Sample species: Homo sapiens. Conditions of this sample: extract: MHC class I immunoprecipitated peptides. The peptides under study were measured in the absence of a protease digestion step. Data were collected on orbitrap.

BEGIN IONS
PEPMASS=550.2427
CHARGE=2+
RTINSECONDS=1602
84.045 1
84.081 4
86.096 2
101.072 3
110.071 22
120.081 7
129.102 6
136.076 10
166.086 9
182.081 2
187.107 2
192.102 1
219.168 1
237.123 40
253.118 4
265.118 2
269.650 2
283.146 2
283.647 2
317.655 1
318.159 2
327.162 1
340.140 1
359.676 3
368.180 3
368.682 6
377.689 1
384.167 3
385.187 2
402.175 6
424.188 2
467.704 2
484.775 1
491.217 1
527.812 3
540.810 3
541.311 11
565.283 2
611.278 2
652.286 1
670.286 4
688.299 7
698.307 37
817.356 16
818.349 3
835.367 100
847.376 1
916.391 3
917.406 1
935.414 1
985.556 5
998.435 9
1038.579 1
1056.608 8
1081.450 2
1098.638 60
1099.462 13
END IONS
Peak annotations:
166.086 → y1 +F
253.118 → y2 +S
611.278 → y5 +RDS
698.307 → y6 +S
835.367 → y7 +H
998.435 → y8 +Y
265.118 → b2 +TY
402.175 → b3 +H
847.376 → b7
424.188 → b7(2+)
467.704 → b8(2+) +S
817.356 → y7-18
818.349 → y7-17
384.167 → b3-18
916.391 → b8-18
237.123 → a2
110.071 → H immonium
120.081 → F immonium
136.076 → Y immonium
Leading candidate: TYHSRDSSF (confident)
Calculated monoisotopic mass: 1098.4730 Da | Matched intensity: 61% | Bonds covered: 6 of 8 | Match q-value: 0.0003 | From protein: E3 ubiquitin-protein ligase MARCHF7 (MARCHF7, Q9H992) | Location: 36-44 | Protein's organism: Homo sapiens